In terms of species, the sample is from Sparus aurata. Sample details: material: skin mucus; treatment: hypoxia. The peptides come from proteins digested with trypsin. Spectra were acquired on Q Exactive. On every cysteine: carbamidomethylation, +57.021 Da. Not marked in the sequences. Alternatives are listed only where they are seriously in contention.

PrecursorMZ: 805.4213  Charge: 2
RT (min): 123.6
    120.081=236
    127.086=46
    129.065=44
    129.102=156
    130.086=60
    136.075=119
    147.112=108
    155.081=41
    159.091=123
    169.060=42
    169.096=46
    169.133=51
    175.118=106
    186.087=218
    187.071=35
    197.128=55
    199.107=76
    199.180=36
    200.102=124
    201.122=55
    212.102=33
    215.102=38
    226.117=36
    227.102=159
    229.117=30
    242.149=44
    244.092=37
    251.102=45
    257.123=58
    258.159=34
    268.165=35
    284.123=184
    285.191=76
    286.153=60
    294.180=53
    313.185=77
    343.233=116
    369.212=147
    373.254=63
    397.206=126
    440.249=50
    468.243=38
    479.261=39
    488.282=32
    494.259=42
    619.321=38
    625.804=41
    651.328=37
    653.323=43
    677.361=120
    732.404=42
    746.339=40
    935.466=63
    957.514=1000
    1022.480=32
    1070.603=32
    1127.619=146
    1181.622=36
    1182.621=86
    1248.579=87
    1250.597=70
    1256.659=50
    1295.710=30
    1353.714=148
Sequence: ANAPEGLPQLMDVVR
ID confidence: 99%
Competing matches: none
Modified residues: none
Calculated monoisotopic mass: 1608.8294 Da
Protein: CCR4-NOT transcription complex subunit 1 (CNOT1, A0A671VCP4)
Location: 1781-1795
Observed mass: 1608.828 Da
Annotation: 175.12: y1, 373.25: y3, 488.28: y4, 619.32: y5, 732.40: y6, 957.51: y8, 479.26: y8 2+, 1070.60: y9, 1127.62: y10, 1256.66: y11, 1353.71: y12, 677.36: y12 2+, 186.09: b2, 257.12: b3, 653.32: b7, 169.06: b2-NH3, 268.17: internal GLP, 284.12: internal PEG, 397.21: internal PEGL, 494.26: internal PEGLP
Looks chimeric with: AGALLGMSTSYIVPVK [z=2] - 129.07: b2, 147.11: y1, 200.10: b3, 313.19: b4, 343.23: y3, 1181.62: y11